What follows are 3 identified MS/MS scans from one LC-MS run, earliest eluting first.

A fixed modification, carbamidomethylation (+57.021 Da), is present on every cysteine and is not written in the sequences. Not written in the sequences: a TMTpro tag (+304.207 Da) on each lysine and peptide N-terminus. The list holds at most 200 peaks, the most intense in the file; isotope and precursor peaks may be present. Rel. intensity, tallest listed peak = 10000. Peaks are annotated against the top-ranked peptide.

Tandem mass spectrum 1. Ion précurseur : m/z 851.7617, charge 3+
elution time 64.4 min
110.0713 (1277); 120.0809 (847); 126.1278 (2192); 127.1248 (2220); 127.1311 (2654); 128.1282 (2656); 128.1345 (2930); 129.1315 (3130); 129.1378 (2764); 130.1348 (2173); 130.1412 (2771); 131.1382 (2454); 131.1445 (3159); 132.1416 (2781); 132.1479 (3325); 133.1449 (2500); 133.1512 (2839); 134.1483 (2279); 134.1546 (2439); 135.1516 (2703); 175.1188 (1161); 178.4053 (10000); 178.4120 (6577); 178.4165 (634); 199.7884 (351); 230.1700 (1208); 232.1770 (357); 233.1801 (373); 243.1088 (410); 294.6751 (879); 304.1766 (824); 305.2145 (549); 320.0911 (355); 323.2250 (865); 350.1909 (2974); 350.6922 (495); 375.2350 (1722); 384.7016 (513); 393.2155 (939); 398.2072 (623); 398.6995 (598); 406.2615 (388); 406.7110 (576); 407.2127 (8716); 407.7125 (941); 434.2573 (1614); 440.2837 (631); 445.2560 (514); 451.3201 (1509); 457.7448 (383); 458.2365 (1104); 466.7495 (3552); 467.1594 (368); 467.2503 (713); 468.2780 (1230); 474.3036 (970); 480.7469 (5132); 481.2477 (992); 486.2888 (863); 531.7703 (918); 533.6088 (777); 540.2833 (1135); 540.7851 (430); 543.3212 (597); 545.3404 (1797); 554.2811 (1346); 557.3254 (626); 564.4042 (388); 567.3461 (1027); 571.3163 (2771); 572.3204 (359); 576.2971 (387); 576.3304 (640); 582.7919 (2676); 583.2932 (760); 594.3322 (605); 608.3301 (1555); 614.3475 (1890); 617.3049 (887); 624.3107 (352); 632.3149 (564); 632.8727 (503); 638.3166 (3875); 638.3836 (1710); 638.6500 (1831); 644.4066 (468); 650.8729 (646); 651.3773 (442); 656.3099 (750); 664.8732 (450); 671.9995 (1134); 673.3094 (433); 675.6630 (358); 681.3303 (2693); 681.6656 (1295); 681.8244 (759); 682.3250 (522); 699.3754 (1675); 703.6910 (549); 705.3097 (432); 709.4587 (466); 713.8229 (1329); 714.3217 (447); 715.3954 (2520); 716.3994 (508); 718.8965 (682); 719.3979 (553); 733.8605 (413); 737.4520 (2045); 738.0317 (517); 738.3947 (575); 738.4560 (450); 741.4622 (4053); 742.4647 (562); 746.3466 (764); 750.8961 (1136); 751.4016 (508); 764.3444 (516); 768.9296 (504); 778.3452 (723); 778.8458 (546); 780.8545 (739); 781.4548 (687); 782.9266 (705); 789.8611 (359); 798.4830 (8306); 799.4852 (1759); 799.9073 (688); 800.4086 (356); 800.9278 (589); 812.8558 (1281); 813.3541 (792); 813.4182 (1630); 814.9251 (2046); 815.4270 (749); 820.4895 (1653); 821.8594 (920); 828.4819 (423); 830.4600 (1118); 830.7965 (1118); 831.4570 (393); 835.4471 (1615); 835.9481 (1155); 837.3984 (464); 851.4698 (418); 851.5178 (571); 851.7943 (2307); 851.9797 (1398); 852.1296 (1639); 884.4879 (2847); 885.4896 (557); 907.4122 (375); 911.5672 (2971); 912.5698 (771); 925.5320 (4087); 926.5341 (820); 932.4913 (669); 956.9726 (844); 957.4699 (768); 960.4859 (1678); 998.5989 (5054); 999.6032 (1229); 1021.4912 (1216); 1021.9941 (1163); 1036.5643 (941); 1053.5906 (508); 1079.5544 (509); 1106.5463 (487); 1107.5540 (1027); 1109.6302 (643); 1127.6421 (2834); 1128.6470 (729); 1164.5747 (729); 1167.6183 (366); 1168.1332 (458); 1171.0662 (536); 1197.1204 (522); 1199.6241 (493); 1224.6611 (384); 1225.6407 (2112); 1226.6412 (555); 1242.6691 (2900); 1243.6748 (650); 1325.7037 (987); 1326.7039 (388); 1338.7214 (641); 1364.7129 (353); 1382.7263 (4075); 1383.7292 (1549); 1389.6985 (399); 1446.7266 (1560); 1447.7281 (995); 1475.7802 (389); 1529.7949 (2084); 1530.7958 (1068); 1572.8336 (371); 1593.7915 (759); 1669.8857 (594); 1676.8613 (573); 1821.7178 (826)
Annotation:
110.0713,imm H
120.0809,imm F
126.1278,tag reporter
127.1248,tag reporter
127.1311,tag reporter
128.1282,tag reporter
128.1345,tag reporter
129.1315,tag reporter
129.1378,tag reporter
130.1348,tag reporter
130.1412,tag reporter
131.1382,tag reporter
131.1445,tag reporter
132.1416,tag reporter
132.1479,tag reporter
133.1449,tag reporter
133.1512,tag reporter
134.1483,tag reporter
134.1546,tag reporter
135.1516,tag reporter
175.1188,y1
243.1088,QN internal
305.2145,tag ion
320.0911,GM[Oxidation]D internal
350.1909,b3++
350.6922,b3++ iso1
375.2350,y3
398.2072,b4-H2O++
398.6995,b4-NH3++
406.2615,a1
407.2127,b4++
407.7125,b4++ iso1
434.2573,b1
467.1594,FGM[Oxidation]D internal
474.3036,y4
480.7469,b5++
481.2477,b5++ iso1
543.3212,a2
545.3404,y5
554.2811,b6++
567.3461,PVAVSL internal
571.3163,b2
572.3204,b2 iso1
582.7919,b7++
583.2932,b7++ iso1
644.4066,y6
656.3099,b8++
699.3754,b3
705.3097,b9-NH3++
713.8229,b9++
714.3217,b9++ iso1
741.4622,y7
742.4647,y7 iso1
778.3452,b10++
778.8458,b10++ iso1
781.4548,y8-NH3
798.4830,y8
799.4852,y8 iso1
812.8558,b11-H2O++
813.3541,b11-H2O++ iso1
813.4182,b4
821.8594,b11++
911.5672,y9
912.5698,y9 iso1
932.4913,a5
960.4859,b5
998.5989,y10
999.6032,y10 iso1
1079.5544,a6
1107.5540,b6
1109.6302,y11-H2O
1127.6421,y11
1128.6470,y11 iso1
1164.5747,b7
1224.6611,y12-H2O
1225.6407,y12-NH3
1226.6412,y12-NH3 iso1
1242.6691,y12
1243.6748,y12 iso1
1325.7037,y13-CH4SO
1326.7039,y13-CH4SO iso1
1382.7263,y14-CH4SO
1383.7292,y14-CH4SO iso1
1389.6985,y13
1446.7266,y14
1447.7281,y14 iso1
1529.7949,y15-CH4SO
1530.7958,y15-CH4SO iso1
1593.7915,y15
1676.8613,y16-CH4SO
Best candidate: EHQNFFGM[Oxidation]DESLGPVAVSLR
Conf.: confident, 99%
Modified residues: oxidation on M8 | Bond coverage: 18 of 19 | Protein match: Signal-induced proliferation-associated protein 1 (SIPA1, Q96FS4) | Taxon: Homo sapiens

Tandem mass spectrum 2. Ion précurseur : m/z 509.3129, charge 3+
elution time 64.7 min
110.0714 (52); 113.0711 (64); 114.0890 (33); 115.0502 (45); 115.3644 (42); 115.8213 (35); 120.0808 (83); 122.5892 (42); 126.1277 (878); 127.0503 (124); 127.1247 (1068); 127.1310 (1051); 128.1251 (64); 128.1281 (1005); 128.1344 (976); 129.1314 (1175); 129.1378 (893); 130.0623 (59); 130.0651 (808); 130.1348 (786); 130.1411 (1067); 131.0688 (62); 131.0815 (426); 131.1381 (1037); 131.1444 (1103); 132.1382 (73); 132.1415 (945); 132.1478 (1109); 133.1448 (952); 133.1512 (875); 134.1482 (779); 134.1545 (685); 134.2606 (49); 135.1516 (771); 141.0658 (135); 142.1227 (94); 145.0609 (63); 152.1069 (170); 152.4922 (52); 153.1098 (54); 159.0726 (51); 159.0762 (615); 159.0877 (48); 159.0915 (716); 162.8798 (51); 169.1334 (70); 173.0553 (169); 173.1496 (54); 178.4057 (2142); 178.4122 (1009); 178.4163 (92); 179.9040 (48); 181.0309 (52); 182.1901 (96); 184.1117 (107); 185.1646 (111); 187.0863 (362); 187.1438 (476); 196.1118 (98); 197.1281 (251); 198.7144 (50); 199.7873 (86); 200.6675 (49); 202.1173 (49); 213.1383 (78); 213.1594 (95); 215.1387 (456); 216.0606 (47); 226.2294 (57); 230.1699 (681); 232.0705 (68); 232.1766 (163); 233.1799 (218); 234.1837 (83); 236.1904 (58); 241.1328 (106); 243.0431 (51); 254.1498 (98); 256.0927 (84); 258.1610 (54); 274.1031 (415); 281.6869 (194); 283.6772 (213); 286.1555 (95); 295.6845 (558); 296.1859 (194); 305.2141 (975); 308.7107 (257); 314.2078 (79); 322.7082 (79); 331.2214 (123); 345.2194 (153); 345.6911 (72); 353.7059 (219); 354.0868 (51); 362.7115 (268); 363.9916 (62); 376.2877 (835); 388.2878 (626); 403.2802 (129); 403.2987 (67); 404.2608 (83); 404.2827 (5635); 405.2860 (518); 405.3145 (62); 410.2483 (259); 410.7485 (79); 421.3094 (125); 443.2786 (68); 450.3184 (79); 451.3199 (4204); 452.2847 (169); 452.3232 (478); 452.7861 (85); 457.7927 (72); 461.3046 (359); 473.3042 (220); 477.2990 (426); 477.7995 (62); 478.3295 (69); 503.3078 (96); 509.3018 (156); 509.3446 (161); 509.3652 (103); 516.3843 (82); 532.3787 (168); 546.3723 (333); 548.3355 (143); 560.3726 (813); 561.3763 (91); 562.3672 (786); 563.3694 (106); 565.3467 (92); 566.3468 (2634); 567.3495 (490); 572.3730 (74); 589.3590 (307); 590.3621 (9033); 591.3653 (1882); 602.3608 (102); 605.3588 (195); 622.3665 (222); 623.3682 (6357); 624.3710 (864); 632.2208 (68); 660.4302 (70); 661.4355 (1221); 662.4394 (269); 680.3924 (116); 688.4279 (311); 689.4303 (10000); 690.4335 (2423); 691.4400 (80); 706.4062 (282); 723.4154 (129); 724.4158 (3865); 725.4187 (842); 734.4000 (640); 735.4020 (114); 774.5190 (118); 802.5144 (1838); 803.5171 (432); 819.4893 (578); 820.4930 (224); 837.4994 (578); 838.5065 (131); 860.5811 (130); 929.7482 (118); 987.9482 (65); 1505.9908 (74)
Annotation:
126.1277,tag reporter
127.1247,tag reporter
127.1310,tag reporter
128.1251,tag reporter
128.1281,tag reporter
128.1344,tag reporter
129.1314,tag reporter
129.1378,tag reporter
130.1348,tag reporter
130.1411,tag reporter
131.0815,TG-CO internal
131.1381,tag reporter
131.1444,tag reporter
132.1382,tag reporter
132.1415,tag reporter
132.1478,tag reporter
133.1448,tag reporter
133.1512,tag reporter
134.1482,tag reporter
134.1545,tag reporter
135.1516,tag reporter
141.0658,TG-H2O internal
145.0609,GD-CO internal
159.0762,TG internal
159.0915,imm W
173.0553,GD internal
185.1646,VL-CO internal
187.1438,LT-CO internal
197.1281,LT-H2O internal
213.1594,VL internal
215.1387,LT internal
256.0927,TGD-H2O internal
258.1610,WV-CO internal
274.1031,TGD internal
283.6772,y2++
286.1555,WV internal
305.2141,tag ion
314.2078,VLT internal
353.7059,y4-H2O++
362.7115,y4++
376.2877,a1
404.2827,b1
405.2860,b1 iso1
410.2483,y5-H2O++
410.7485,y5-H2O++ iso1
451.3199,y1
452.3232,y1 iso1
503.3078,precursor-H2O+++
548.3355,y2-H2O
562.3672,a2
563.3694,a2 iso1
566.3468,y2
567.3495,y2 iso1
590.3621,b2
591.3653,b2 iso1
605.3588,y3-H2O
623.3682,y3
624.3710,y3 iso1
661.4355,a3
662.4394,a3 iso1
689.4303,b3
690.4335,b3 iso1
691.4400,b3 iso2
706.4062,y4-H2O
724.4158,y4
725.4187,y4 iso1
774.5190,a4
802.5144,b4
803.5171,b4 iso1
819.4893,y5-H2O
820.4930,y5-H2O iso1
837.4994,y5
838.5065,y5 iso1
Best candidate: VWVLTGDK
Conf.: confident, 99%
Modified residues: only the fixed ones | Bond coverage: 7 of 7

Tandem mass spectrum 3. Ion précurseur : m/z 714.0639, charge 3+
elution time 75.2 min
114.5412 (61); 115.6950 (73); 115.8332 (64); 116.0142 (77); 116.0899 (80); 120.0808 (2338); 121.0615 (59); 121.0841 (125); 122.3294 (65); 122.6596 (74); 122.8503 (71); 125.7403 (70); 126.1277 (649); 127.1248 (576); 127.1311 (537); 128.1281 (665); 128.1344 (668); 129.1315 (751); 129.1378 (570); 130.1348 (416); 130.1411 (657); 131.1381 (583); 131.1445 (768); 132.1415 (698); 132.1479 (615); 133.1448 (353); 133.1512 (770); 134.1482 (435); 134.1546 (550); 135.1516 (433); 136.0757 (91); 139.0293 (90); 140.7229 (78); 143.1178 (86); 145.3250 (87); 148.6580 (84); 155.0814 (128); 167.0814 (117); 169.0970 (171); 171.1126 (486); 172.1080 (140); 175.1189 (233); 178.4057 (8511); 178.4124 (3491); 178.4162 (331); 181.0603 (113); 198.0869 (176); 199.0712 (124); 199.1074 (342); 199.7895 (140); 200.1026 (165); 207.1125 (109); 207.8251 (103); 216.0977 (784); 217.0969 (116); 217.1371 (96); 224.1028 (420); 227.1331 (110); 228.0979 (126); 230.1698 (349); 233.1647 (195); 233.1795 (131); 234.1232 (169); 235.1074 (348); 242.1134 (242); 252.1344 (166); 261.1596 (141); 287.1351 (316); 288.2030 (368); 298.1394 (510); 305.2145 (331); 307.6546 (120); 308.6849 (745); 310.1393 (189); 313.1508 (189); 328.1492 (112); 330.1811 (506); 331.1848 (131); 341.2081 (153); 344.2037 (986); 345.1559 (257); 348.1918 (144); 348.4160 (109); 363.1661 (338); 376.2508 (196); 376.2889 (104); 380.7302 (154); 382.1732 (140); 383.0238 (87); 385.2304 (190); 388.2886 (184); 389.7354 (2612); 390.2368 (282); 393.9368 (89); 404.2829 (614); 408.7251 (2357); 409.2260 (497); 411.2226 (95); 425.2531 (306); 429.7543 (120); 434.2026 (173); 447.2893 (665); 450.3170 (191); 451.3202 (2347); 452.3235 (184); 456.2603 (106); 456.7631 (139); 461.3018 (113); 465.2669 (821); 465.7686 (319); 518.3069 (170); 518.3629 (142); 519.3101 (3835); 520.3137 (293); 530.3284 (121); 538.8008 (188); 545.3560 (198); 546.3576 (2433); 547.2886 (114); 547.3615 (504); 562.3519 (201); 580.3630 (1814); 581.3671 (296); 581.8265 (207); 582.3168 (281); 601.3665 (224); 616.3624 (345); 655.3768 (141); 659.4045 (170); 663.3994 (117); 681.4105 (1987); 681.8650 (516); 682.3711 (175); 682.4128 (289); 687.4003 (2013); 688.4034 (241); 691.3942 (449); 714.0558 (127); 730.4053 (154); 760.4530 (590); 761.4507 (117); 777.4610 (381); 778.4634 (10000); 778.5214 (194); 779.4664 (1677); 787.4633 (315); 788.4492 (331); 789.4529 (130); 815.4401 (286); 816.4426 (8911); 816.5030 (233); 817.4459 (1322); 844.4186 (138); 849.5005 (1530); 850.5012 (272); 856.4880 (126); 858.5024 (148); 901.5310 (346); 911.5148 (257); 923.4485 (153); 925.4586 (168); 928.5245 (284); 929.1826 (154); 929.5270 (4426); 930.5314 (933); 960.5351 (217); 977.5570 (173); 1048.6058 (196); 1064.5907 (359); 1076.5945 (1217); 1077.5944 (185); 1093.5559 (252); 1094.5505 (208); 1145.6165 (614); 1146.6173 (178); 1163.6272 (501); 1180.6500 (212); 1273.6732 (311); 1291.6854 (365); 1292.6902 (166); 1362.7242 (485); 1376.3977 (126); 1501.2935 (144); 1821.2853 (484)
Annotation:
120.0808,imm F
121.0841,imm F iso1
126.1277,tag reporter
127.1248,tag reporter
127.1311,tag reporter
128.1281,tag reporter
128.1344,tag reporter
129.1315,tag reporter
129.1378,tag reporter
130.1348,tag reporter
130.1411,tag reporter
131.1381,tag reporter
131.1445,tag reporter
132.1415,tag reporter
132.1479,tag reporter
133.1448,tag reporter
133.1512,tag reporter
134.1482,tag reporter
134.1546,tag reporter
135.1516,tag reporter
169.0970,PA internal
171.1126,PT-CO internal
172.1080,QA-CO internal
198.0869,SQ-H2O internal
199.1074,PT internal
200.1026,QA internal
207.1125,FS-CO internal
216.0977,SQ internal
217.0969,FS-H2O internal
233.1647,LF-CO internal
235.1074,FS internal
261.1596,LF internal
287.1351,SQA internal
298.1394,PAE internal
305.2145,tag ion
310.1393,PTE-H2O internal
328.1492,PTE internal
330.1811,LFS-H2O internal
331.1848,LFS-H2O internal iso1
341.2081,y3++
345.1559,FSQ-H2O internal
348.1918,LFS internal
363.1661,FSQ internal
376.2889,a1
380.7302,y4-H2O++
389.7354,y4++
390.2368,y4++ iso1
404.2829,b1
411.2226,PAEL internal
425.2531,y5++
434.2026,FSQA internal
451.3202,y1
452.3235,y1 iso1
519.3101,b2
520.3137,b2 iso1
562.3519,y2-H2O
580.3630,y2
581.3671,y2 iso1
616.3624,b3
659.4045,a4
663.3994,y3-H2O
681.4105,y3
682.4128,y3 iso1
687.4003,b4
688.4034,b4 iso1
760.4530,y4-H2O
761.4507,y4-H2O iso1
778.4634,y4
779.4664,y4 iso1
788.4492,a5
789.4529,a5 iso1
816.4426,b5
817.4459,b5 iso1
849.5005,y5
850.5012,y5 iso1
901.5310,a6
911.5148,b6-H2O
929.5270,b6
930.5314,b6 iso1
960.5351,y6-NH3
977.5570,y6
1048.6058,a7
1064.5907,y7
1076.5945,b7
1077.5944,b7 iso1
1145.6165,b8-H2O
1146.6173,b8-H2O iso1
1163.6272,b8
1273.6732,b9-H2O
1291.6854,b9
1292.6902,b9 iso1
1362.7242,b10
Best candidate: VDPAELFSQAPTEK
Conf.: confident, 99%
Modified residues: only the fixed ones | Bond coverage: 13 of 13 | Protein match: DNA topoisomerase 3-beta-1 (TOP3B, O95985) | Taxon: Homo sapiens

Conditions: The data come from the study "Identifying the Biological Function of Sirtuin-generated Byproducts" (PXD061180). Organism(s): Homo sapiens. The digestion used trypsin. Instrument used: Orbitrap Fusion Lumos. Fragmentation used: HCD.